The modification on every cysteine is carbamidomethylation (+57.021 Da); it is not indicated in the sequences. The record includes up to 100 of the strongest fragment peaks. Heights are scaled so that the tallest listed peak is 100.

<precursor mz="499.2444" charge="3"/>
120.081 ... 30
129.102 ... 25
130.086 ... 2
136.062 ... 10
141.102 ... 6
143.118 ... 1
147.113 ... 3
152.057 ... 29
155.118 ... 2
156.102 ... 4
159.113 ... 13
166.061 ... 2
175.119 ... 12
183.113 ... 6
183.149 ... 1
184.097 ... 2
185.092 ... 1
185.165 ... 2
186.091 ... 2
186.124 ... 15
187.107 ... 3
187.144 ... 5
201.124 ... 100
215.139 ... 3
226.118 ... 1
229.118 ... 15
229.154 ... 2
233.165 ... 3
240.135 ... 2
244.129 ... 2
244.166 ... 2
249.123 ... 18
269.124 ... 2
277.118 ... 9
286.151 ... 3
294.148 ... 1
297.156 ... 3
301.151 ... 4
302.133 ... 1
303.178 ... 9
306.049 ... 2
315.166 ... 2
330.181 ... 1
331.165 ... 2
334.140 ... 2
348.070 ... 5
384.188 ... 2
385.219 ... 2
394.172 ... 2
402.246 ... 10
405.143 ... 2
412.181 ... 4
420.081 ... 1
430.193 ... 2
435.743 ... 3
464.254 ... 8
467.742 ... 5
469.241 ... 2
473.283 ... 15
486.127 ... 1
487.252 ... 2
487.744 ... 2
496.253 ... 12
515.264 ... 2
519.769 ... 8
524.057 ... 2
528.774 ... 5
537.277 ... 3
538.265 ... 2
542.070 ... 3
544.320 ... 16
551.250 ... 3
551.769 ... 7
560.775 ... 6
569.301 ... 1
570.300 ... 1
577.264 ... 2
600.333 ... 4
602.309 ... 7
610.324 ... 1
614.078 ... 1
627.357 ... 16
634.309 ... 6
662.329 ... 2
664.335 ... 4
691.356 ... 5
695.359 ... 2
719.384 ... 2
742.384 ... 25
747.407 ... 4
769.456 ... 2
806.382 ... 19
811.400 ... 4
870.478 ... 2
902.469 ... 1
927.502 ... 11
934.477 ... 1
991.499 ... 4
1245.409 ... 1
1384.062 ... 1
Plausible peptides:
#1 DLFEGKDM[+15.9949]AAVQR, 99%
Modifications: oxidation on M8
Chemical formula: C63H102N18O22S
Calculated monoisotopic mass: 1494.7137 Da
Explained intensity: 66%
Stretches of unproven order: D1-L2
Labelled peaks: 175.119 [y1]; 303.178 [y2]; 402.246 [y3]; 473.283 [y4]; 544.320 [y5]; 691.356 [y6]; 806.382 [y7]; 934.477 [y8]; 467.742 [y8^2+]; 991.499 [y9]; 496.253 [y9^2+]; 560.775 [y10^2+]; 634.309 [y11^2+]; 229.118 [b2]; 286.151 [y2-NH3]; 385.219 [y3-NH3]; 627.357 [y6-CH4SO]; 742.384 [y7-CH4SO]; 870.478 [y8-CH4SO]; 435.743 [y8-CH4SO^2+]; 927.502 [y9-CH4SO]; 464.254 [y9-CH4SO^2+]; 487.252 [y9-H2O^2+]; 487.744 [y9-NH3^2+]; 528.774 [y10-CH4SO^2+]; 551.769 [y10-H2O^2+]; 602.309 [y11-CH4SO^2+]; 201.124 [a2]; 186.124 [internal-GK]; 244.129 [internal-KD]; 249.123 [internal-FE-CO]; 277.118 [internal-FE]; 297.156 [internal-EGK-H2O]; 301.151 [internal-GKD]; 315.166 [internal-EGK]; 334.140 [internal-FEG]; 405.143 [internal-DM[+15.9949]AA]; 430.193 [internal-EGKD]; 120.081 [immonium F]

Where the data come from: The sample derives from Homo sapiens. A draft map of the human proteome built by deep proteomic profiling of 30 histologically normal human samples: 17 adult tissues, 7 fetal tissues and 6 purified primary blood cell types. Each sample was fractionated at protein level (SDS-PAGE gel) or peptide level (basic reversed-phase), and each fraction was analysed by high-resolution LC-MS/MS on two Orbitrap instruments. Conditions of this sample: clinical group: histologically normal; time: fetal; material: liver; extract: basic reversed-phase peptide fractionation; method: basic reversed-phase fractionation, LTQ Orbitrap Elite; fraction: 16. Precursors were fragmented using HCD.